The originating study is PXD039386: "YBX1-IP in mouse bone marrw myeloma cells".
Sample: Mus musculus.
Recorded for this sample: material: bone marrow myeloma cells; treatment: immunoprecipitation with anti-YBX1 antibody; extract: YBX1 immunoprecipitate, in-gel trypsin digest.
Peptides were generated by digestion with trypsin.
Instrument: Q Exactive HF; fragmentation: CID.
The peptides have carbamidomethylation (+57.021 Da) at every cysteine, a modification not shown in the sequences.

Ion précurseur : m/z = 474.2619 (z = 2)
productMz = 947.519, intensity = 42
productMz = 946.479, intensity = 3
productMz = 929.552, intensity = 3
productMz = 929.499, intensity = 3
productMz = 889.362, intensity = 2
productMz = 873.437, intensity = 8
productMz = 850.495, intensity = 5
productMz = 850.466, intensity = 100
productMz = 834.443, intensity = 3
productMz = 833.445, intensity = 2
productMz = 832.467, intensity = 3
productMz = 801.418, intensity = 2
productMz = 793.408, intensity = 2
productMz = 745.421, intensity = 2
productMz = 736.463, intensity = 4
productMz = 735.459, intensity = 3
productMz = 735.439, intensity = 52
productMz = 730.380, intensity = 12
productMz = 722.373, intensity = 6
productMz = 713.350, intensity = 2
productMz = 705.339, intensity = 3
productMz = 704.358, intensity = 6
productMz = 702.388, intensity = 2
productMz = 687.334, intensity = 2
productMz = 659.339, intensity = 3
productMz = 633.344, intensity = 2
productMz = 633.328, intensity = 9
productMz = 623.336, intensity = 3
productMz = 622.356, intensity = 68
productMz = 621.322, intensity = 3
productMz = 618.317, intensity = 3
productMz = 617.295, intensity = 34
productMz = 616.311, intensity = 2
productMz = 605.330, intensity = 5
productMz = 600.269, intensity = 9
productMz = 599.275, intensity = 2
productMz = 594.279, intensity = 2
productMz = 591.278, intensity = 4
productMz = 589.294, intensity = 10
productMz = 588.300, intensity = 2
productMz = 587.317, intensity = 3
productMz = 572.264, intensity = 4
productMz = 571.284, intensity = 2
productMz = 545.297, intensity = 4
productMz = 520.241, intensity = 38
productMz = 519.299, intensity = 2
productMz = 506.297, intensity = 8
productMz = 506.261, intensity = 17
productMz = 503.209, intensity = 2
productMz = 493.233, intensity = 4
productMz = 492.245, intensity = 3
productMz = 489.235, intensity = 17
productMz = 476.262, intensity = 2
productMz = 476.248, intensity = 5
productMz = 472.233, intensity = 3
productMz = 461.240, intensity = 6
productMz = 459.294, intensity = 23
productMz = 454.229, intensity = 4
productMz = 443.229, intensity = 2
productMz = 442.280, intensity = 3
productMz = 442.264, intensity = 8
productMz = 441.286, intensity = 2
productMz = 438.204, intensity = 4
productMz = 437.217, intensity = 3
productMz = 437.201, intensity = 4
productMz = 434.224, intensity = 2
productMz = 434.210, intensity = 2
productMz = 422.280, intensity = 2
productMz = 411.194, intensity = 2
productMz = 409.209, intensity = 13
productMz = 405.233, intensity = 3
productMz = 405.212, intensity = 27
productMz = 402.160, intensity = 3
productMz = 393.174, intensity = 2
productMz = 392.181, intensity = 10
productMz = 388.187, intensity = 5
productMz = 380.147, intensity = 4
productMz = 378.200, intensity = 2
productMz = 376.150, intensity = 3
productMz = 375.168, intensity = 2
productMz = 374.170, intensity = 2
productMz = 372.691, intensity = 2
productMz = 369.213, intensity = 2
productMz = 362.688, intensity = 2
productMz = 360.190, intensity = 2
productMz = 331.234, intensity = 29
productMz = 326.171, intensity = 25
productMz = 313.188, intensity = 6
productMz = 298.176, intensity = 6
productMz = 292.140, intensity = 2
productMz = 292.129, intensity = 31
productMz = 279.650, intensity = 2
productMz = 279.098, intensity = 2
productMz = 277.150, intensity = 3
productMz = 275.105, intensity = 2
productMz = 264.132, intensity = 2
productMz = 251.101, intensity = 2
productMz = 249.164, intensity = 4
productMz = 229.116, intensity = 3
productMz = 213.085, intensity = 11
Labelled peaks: y3 (331.234) | y4 (459.294) | y5 (622.356) | y6 (735.439) | y7 (850.466) | b2 (213.085) | b3 (326.171) | b4 (489.235) | b5 (617.295) | b6 (730.380) | b7 (801.418) | y4-NH3 (442.264) | y5-NH3 (605.330) | y7-H2O (832.467) | y7-NH3 (833.445) | b5-H2O (599.275) | b5-NH3 (600.269) | b6-NH3 (713.350) | a3 (298.176) | a4 (461.240) | a5 (589.294) | precursor (947.519) | internal YQ-CO (264.132) | internal YQ (292.129) | internal QIA (313.188) | internal DIY (392.181) | internal IYQ (405.212) | internal YQIA (476.248) | internal DIYQ (520.241)
Best hit: PDIYQIAK (prob. 0.99)
Mods: none; Molecular formula: C44H70N10O13; Theoretical neutral mass: 946.5124 Da; Matched intensity: 71%; Taxon: Mus musculus; Order taken from the database: none